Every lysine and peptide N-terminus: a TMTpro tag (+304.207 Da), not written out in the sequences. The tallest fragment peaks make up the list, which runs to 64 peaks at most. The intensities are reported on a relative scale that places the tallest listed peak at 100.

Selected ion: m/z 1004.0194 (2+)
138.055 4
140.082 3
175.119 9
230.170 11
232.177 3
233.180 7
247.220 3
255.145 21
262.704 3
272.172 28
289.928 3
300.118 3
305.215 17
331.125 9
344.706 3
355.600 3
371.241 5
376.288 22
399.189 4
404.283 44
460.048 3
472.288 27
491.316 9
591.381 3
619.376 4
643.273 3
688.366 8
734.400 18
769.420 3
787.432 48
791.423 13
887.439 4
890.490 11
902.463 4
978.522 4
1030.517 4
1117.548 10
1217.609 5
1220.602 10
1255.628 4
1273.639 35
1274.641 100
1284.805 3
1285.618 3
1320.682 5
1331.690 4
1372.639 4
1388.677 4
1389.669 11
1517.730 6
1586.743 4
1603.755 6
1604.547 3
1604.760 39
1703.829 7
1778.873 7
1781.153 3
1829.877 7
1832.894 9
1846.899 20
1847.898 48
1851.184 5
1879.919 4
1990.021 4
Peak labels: y1 +R = 175.12, y2 +P = 272.17, y3 +V = 371.24, y4 +T = 472.29, y6 +SE = 688.37, y7 +V = 787.43, y8 +D = 902.46, y9 +Q = 1030.52, y10 +S = 1117.55, y12 +GV = 1273.64, y13 +D = 1388.68, y15 +SQ = 1603.76, b1 +V = 404.28, b2 +S = 491.32, b3 +Q = 619.38, b4 +D = 734.40, b5 +G = 791.42, b6 +V = 890.49, b9 +SQD = 1220.60, y2-NH3 = 255.15, y7-H2O = 769.42, y12-H2O = 1255.63, y15-NH3 = 1586.74, b12-H2O = 1517.73, a1 = 376.29, a3 = 591.38, internal SQD = 331.13, intact tag = 305.22
Match: VSQDGVSQDVSETVPR
P(correct): 99%
Mods: only the fixed ones
Monoisotopic mass: 2006.0241 Da

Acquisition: Species sampled: Mus musculus. Conditions of this sample: strain: C57BL/6J; genotype: wild type; mixed in run: ages 6, 15, 24 and 30 months. Proteins were cut into peptides with trypsin. MS instrument: Orbitrap Fusion Lumos.